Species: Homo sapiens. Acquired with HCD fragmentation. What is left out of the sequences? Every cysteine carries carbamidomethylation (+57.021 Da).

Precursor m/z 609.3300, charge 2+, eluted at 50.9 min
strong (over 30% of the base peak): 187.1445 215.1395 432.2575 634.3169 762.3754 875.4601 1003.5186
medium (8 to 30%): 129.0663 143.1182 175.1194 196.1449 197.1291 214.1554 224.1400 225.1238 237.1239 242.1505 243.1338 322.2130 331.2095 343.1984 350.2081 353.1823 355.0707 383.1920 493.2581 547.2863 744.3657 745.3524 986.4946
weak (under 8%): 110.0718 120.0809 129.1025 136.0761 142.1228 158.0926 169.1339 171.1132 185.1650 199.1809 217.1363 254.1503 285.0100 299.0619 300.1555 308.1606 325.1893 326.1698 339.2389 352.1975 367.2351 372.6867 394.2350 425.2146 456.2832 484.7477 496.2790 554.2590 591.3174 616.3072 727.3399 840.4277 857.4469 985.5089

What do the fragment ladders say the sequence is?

Taking the precursor at m/z 609.3300 with its charge of 2+, we get a neutral mass of 1216.645 Da.

y ladder (C-terminus first), start = water + proton (19.018):
y1 175.1194: +156.1016 = R
y ion 331.2095: +156.0901 = a mass that would fit R, or G + V
y ion 432.2575: +101.0480 = T
y ion 547.2863: +115.0288 = D
y ion 634.3169: +87.0306 = S
y ion 762.3754: +128.0585 = Q
y ion 875.4601: +113.0847 = L/I
y ion 1003.5186: +128.0585 = Q
Step from the last y ion to MH+: 214.13 = a mass that would fit L/I + T

With a proton (1.007) as the starting point, the b ladder from the N-terminus reads:
b2 215.1395: +214.1322 = a mass that would fit L/I + T
b3 343.1984: +128.0589 = Q
b4 456.2832: +113.0848 = L/I

So far the sequence reads [gap 214.1322]QLQSDT[gap 156.0901]R, with masses in place of the unread parts. L = Leu or Ile.

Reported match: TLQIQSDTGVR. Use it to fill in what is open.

TL weighs 214.132, for the gap of 214.1322.
GV weighs 156.090, for the gap of 156.0901.
Whole peptide: calculated 1216.641 Da, measured 1216.645.

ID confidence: high, 99%
Peak labels: y1-NH3 at 158.0926 | y1 at 175.1194 | a2 at 187.1445 | b2-H2O at 197.1291 | int LQ-CO at 214.1554 | b2 at 215.1395 | int LQ at 242.1505 | b3-H2O at 325.1893 | b3-NH3 at 326.1698 | y3 at 331.2095 | b3 at 343.1984 | y7-H2O++ at 372.6867 | y4 at 432.2575 | b4 at 456.2832 | y9-H2O++ at 493.2581 | y5 at 547.2863 | y6-H2O at 616.3072 | y6 at 634.3169 | y7-H2O at 744.3657 | y7-NH3 at 745.3524 | y7 at 762.3754 | y8-H2O at 857.4469 | y8 at 875.4601 | y9-H2O at 985.5089 | y9-NH3 at 986.4946 | y9 at 1003.5186